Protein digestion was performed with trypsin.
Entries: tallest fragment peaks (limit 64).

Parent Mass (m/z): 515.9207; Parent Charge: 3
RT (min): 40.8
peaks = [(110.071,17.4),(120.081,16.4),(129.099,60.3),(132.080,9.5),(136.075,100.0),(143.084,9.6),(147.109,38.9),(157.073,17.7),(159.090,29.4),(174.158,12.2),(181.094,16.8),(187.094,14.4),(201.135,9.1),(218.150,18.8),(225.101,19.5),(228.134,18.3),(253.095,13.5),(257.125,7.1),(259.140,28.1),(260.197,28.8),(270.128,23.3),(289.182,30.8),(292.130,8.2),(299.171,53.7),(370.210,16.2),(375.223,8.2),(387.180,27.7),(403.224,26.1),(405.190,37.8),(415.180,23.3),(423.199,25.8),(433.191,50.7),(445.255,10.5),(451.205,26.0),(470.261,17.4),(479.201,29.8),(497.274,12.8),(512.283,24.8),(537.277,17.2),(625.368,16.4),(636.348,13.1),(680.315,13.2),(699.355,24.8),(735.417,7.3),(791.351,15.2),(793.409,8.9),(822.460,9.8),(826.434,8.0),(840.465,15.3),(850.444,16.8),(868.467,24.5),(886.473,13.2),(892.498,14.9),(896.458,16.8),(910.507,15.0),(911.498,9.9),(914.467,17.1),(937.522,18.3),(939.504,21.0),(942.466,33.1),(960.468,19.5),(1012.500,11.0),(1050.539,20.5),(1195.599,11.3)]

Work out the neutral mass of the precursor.
1544.740 Da, i.e. (m/z − 1.00728) × 3.

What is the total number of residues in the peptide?
Its length is 12 residues.

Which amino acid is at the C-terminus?
Lysine, i.e. K.

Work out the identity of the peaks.
260.20 y2 +IK | 375.22 y3 +D | 512.28 y4 +H | 625.37 y5 +I | 939.50 y8 +GAW | 470.26 y8++ | 1050.54 y9-NH3 | 257.13 int(QGA) | 110.07 immonium H | 136.08 immonium Y | 159.09 immonium W

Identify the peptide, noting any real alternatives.
1. EWYQGAWIHDIK: secure
Apparently also in the isolation window: SHVNVVVIGHVDSGK, charge 3, m/z 516.28; its peaks: 537.28 b5 | 636.35 b6 | 735.42 b7 | 911.50 y9